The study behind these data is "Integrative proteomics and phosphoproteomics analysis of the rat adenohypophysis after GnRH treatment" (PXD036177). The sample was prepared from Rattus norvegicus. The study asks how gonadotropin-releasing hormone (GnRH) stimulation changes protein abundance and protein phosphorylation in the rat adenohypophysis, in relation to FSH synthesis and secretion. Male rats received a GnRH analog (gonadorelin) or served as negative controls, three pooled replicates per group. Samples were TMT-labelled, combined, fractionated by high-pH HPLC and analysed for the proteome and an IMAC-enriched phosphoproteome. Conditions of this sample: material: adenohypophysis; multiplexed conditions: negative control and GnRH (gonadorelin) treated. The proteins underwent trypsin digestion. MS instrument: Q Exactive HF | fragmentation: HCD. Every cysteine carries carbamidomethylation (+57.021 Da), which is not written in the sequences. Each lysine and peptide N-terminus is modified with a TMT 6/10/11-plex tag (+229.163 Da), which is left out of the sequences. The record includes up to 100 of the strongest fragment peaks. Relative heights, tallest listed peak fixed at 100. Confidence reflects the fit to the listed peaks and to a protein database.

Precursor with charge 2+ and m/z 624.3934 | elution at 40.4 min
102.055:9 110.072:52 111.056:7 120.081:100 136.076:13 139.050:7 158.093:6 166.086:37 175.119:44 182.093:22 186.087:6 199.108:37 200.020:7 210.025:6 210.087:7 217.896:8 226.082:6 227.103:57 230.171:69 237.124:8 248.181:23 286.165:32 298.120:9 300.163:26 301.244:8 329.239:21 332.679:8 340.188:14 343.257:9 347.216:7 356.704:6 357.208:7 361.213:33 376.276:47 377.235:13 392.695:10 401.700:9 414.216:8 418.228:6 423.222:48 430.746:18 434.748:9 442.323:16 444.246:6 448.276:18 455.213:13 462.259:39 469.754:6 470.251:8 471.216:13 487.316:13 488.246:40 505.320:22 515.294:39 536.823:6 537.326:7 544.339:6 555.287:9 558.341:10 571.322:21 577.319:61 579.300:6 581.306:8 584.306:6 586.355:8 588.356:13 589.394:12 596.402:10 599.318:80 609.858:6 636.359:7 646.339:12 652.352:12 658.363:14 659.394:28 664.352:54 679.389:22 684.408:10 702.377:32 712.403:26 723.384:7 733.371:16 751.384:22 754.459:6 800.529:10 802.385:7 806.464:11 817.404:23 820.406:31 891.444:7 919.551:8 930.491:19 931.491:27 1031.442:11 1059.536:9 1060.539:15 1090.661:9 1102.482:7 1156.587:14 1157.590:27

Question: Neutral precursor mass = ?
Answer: 1246.772 Da, found by subtracting 1.00728 from the m/z and multiplying the difference by 2.

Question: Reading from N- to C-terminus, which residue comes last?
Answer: Lysine [K].

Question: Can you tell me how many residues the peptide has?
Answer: It has 7 residues.

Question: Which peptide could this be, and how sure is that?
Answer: VIFPGEK (prob. 0.90)

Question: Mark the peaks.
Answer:
102.06: imm. E
120.08: imm. F
230.17: tag ion
301.24: a1
329.24: b1
376.28: y1
442.32: b2
505.32: y2
589.39: b3
659.39: y4
806.46: y5
919.55: y6
Likely also present: MTHLPELDTLPSER [z=3] - y1 175.12, b2 462.26, y4 488.25, b3 599.32, y6 702.38, b4 712.40, y7 817.40, y8 930.49, y9 1059.54, y10 1156.59